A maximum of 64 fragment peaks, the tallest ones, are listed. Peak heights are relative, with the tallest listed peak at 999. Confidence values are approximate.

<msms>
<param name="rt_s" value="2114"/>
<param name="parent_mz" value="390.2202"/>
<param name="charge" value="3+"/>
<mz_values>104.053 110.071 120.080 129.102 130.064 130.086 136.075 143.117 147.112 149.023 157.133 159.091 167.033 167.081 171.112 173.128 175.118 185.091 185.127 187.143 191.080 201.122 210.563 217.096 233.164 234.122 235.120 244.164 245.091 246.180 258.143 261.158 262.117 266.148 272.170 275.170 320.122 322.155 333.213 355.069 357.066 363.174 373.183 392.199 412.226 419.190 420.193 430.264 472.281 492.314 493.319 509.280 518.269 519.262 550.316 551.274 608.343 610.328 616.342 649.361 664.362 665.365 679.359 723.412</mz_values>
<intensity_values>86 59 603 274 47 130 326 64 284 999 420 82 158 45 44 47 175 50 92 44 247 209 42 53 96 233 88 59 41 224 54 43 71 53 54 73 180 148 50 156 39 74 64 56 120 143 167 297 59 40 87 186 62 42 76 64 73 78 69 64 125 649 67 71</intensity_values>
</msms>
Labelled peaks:
imm H	110.071
imm F	120.080
y(1)-H2O	129.102
y(1)-NH3	130.086
y(1)	147.112
a(2)	157.133
b(2)	185.127
y(2)-NH3	258.143
y(2)	275.170
PHQ internal	363.174
y(3)	412.226
y(4)	509.280
y(5)	610.328
y(6)	723.412
Top candidate: ALNFLTPHQK
Conf.: very high
Modified residues: none
Chemical formula: C54H85N15O14
Calculated monoisotopic mass: 1167.6400 Da
Precursor error: -1.1 ppm
Intensity explained: 28%
Cleavages seen: 7 of 9
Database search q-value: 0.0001
Neutral mass: 1167.639 Da

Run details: Protease for the digest: trypsin. The data come from Q Exactive HF.